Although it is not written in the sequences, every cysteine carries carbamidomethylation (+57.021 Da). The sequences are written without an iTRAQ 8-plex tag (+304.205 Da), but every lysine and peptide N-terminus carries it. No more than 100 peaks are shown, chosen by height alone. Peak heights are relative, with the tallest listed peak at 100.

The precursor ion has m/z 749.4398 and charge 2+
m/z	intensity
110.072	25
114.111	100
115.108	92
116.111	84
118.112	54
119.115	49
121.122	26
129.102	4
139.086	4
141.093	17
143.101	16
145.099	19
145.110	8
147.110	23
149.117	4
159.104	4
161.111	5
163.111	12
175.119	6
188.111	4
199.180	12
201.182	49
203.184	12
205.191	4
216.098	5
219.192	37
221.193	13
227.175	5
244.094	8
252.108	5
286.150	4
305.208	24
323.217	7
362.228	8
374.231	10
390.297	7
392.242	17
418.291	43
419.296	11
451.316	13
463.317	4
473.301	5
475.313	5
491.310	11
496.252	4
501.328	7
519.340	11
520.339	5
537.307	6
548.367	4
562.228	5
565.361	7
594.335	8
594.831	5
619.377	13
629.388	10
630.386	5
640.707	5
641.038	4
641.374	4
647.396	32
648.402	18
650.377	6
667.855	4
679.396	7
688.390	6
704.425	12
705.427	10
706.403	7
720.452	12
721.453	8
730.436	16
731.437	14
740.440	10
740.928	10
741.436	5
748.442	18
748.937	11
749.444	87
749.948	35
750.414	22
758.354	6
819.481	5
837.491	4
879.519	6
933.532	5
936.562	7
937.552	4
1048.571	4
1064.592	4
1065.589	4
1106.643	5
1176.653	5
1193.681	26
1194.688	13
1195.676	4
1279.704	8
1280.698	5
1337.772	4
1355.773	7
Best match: SVQSLNNK
Confidence: 99%
Runners-up: n/a
Elemental formula: C50[13C]14H112N18[15N]2O20
Calculated monoisotopic mass: 1496.8772 Da
Share of listed intensity explained: 46%
Backbone bonds with an ion: 7 of 7
Stretches of unproven order: none
Peak labels:
m/z 114.111: tag reporter
m/z 115.108: tag reporter
m/z 116.111: tag reporter
m/z 118.112: tag reporter
m/z 119.115: tag reporter
m/z 121.122: tag reporter
m/z 392.242: b1
m/z 451.316: y1
m/z 463.317: a2
m/z 473.301: b2-18
m/z 491.310: b2
m/z 565.361: y2
m/z 619.377: b3
m/z 679.396: y3
m/z 688.390: b4-18
m/z 706.403: b4
m/z 740.440: prec-18^2+
m/z 740.928: prec-17^2+
m/z 741.436: prec-17^2+ iso1
m/z 749.444: prec^2+
m/z 749.948: prec^2+ iso1
m/z 819.481: b5
m/z 879.519: y5
m/z 933.532: b6
m/z 1106.643: y7

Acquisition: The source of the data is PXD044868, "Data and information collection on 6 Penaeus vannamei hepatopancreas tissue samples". Source species: Penaeus vannamei. Conditions of this sample: material: hepatopancreas; treatment: white spot syndrome virus infection; time: 12 h post infection. Protein cleavage by trypsin. The instrument used was Q Exactive HF.